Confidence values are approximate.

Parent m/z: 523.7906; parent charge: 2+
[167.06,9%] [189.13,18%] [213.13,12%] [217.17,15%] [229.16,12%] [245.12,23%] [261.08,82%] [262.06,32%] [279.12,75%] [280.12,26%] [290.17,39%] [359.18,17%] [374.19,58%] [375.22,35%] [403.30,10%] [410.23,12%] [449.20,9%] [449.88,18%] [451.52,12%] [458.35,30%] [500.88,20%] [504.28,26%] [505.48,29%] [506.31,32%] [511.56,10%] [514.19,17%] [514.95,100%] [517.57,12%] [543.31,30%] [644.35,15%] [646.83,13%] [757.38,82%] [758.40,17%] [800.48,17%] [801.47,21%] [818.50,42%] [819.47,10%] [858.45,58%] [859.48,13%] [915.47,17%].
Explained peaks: 189.13 [y2], 290.17 [y3], 403.30 [y4], 504.28 [y5], 818.50 [y8], 229.16 [b2], 543.31 [b5], 644.35 [b6], 757.38 [b7], 858.45 [b8], 915.47 [b9], 458.35 [b9++], 800.48 [y8-H2O], 801.47 [y8-NH3], 514.95 [precursor-H2O++], 758.40 [b7 iso1], 819.47 [y8 iso1], 859.48 [b8 iso1]
Proposed sequence: VEKGETITGL (very high)
Modifications: none
Monoisotopic mass: 1045.5655 Da
Share of listed intensity explained: 49%
Taxon: Homo sapiens
Residues whose order the peaks leave open: V1-E2, K3-E5

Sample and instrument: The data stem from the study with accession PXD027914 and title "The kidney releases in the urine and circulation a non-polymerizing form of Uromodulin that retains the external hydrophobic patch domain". The analysed material came from Homo sapiens. Immunoprecipitation with anti-THP+EHP antibody; urea denaturation, TCEP reduction, chloroacetamide alkylation, PNGase F deglycosylation, trypsin/LysC or chymotrypsin digestion, C18 cleanup; Orbitrap Fusion Lumos (CID or EThcD) or Exploris 480 with FAIMS. Experimental condition: method: Orbitrap Fusion Lumos, chymotrypsin digest, CID. Digestion: chymotrypsin. Note that fragmentation was by CID. The fragment scans are low resolution (about ±0.5 m/z).